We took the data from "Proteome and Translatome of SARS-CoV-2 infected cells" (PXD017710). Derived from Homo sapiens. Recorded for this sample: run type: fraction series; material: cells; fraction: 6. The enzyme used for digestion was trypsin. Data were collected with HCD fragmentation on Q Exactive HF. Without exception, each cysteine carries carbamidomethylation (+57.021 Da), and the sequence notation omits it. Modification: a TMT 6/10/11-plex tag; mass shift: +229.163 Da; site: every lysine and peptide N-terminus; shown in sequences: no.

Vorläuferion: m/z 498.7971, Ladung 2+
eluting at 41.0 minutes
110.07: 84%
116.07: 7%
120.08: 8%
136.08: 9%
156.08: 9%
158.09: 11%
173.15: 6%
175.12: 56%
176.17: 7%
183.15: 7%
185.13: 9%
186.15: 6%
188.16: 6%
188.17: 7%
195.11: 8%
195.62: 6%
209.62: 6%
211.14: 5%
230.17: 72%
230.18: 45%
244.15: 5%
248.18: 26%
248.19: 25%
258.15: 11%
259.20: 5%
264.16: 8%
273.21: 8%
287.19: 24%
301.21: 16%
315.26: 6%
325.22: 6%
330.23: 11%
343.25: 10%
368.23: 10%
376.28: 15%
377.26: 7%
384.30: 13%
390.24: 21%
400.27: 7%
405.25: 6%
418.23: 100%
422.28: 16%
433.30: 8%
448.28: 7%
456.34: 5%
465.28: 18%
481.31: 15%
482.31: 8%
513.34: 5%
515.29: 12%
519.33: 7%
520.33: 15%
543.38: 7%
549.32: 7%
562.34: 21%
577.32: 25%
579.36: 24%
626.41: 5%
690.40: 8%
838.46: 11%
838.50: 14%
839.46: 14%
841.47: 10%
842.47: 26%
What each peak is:
  158.09 y1-NH3
  175.12 y1
  230.17 tag ion
  259.20 a1
  287.19 b1
  368.23 y3-NH3
  390.24 a2
  405.25 int PPPL
  418.23 b2
  465.28 y4-NH3
  482.31 y4
  515.29 b3
  562.34 y5-NH3
  579.36 y5
Assignment: GMPPPLR, 0.85 / none of these, 0.15
Monoisotopic mass: 995.5789 Da; Error: +0.7 ppm; Share of listed intensity explained: 39%; From protein: RNA-binding protein EWS (EWSR1, Q01844); Position in protein: 465-471; Order taken from the database: P4-L6